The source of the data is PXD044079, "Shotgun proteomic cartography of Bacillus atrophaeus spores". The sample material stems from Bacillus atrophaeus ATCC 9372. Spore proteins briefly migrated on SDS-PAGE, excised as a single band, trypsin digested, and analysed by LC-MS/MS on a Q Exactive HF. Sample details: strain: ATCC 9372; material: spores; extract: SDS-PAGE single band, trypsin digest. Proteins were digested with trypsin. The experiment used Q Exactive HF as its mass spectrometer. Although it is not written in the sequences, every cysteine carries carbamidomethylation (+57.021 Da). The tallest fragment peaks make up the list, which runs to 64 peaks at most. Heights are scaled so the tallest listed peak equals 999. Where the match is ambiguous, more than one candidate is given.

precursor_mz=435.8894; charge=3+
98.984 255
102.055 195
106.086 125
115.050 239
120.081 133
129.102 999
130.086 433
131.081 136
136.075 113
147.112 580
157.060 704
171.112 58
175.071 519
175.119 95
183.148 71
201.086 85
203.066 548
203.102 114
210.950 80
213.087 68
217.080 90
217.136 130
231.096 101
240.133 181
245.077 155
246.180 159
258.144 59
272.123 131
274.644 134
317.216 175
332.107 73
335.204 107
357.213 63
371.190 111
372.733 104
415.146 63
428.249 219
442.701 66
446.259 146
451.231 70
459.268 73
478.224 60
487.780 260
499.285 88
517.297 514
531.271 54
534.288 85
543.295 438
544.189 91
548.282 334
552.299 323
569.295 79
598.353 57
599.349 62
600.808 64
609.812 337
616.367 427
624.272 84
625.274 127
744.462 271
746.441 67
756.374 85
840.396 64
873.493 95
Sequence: SDETEKVAEAVK
Certainty: firm, 99%
Mods: none
Mass error: +0.3 ppm
Explained intensity: 70%
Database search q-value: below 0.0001
Protein match: Phosphate acetyltransferase (eutD, A0ABM5M2B2)
Order not fixed by the main ion series: none
Annotation: 102.055 imm. E, 129.102 y1-H2O+, 130.086 y1-NH3+, 147.112 y1+, 171.112 internal VA, 175.071 a2+, 201.086 internal AE, 203.066 b2+, 203.102 internal ET-CO, 213.087 internal ET-H2O, 217.080 internal DE-CO, 231.096 internal ET, 240.133 internal EK-H2O, 245.077 internal DE, 246.180 y2+, 258.144 internal EK, 272.123 internal AEA, 317.216 y3+, 332.107 b3+, 357.213 internal EKV, 371.190 internal VAEA, 372.733 y7++, 415.146 b4-H2O+, 428.249 y4-H2O+, 446.259 y4+, 487.780 y9++, 499.285 y5-H2O+, 517.297 y5+, 543.295 y10-H2O++, 544.189 b5-H2O+, 552.299 y10++, 598.353 y6-H2O+, 600.808 y11-H2O++, 609.812 y11++, 616.367 y6+, 744.462 y7+, 873.493 y8+